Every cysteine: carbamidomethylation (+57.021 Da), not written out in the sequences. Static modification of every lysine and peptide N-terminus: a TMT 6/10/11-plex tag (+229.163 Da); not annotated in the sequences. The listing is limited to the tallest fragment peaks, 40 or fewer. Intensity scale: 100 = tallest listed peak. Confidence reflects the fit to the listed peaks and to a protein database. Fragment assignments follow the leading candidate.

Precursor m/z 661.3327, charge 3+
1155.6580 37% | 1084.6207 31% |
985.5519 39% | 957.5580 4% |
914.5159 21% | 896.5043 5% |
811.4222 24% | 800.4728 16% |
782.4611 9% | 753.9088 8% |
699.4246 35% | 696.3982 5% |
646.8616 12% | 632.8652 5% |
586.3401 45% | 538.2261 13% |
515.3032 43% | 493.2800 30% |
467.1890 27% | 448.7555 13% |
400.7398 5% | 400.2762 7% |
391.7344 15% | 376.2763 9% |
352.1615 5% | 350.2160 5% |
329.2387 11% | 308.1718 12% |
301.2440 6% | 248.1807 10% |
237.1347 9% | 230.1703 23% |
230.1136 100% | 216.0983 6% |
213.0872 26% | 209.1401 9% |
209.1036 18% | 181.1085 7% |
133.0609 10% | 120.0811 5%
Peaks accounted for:
133.06 y1
230.11 y2
329.24 b1
400.28 b2
515.30 b3
586.34 b4
699.42 b5
800.47 b6
914.52 b7
985.55 b8
1084.62 b9
1155.66 b10
646.86 b11(2+)
696.40 b12(2+)
753.91 b13(2+)
811.42 b14(2+)
213.09 y2-NH3
782.46 b6-H2O
896.50 b7-H2O
301.24 a1
957.56 a8
181.11 internal AH-CO
209.10 internal AH
209.14 internal HV-CO
216.10 internal TN
237.13 internal HV
308.17 internal VAH
352.16 internal HVD
467.19 internal HVDD
230.17 cleaved tag
Putative peptide: VADALTNAVAHVDDMPN
ID confidence: 0.99
PTMs: only the fixed ones
Elemental formula: C81[13C]4H137N22[15N]O29S
Matched intensity: 85%
Bonds covered: 16 of 16
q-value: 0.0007
Source protein: Hemoglobin subunit alpha (HBA1, P69905)
Organism: Homo sapiens
Termini: one end was not made by the enzyme

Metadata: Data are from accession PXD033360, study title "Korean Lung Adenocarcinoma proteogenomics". Species of origin: Homo sapiens. Experimental condition: material: lung tissue; clinical group: never-smoker lung adenocarcinoma without EGFR or ALK alteration; extract: tryptic peptides, high-pH reversed-phase fraction, global proteome; fraction: 7. Digestion of the proteins employed trypsin. Instrument: Q Exactive, HCD.